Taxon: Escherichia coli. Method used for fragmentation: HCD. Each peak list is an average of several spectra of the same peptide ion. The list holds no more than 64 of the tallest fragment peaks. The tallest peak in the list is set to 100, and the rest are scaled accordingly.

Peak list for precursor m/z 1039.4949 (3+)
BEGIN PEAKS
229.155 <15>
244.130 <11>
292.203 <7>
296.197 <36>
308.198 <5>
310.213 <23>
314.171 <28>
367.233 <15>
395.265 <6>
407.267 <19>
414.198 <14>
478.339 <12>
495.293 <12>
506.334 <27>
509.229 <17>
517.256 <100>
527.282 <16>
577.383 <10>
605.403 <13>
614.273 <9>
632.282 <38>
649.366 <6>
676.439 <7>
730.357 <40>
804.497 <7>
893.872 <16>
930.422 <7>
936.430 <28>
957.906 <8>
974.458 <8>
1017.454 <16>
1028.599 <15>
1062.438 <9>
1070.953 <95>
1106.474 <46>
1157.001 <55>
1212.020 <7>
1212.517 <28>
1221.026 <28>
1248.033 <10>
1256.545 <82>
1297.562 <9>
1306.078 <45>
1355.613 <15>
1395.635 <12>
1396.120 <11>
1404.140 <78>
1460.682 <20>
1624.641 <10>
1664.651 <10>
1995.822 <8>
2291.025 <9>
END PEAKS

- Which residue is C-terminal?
  The residue is arginine (R).

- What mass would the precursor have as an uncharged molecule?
  (m/z − 1.00728) × 3 = 3115.463 Da.

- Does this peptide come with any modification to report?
  Affirmative: deamidation on N24.

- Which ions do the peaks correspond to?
  y5	517.256
y6	632.282
y9	1017.454
y9 2+	509.229
y16 2+	893.872
y17 2+	957.906
y19 2+	1070.953
y20 2+	1106.474
y21 2+	1157.001
y22 2+	1221.026
y23 2+	1256.545
y24 2+	1306.078
y25 2+	1355.613
y26 2+	1404.140
y26 3+	936.430
y27 2+	1460.682
b3	310.213
b4	407.267
b5	506.334
b6	605.403
b7	676.439
b8	804.497
y19-NH3 2+	1062.438
y22-H2O 2+	1212.020
y22-NH3 2+	1212.517
y23-NH3 2+	1248.033
y24-NH3 2+	1297.562
y26-NH3 2+	1395.635
b3-H2O	292.203
a5	478.339
int. PVV	296.197
int. PLP	308.198
int. PVVA	367.233
int. PVVAQ	495.293
y26-NH3 2+ isotope	1396.120

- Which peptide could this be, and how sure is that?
  VPLPVVAQTAPEQPEENNADNRDN(deam)GGMPR
Estimated confidence: secure
Lower-ranked matches: nothing close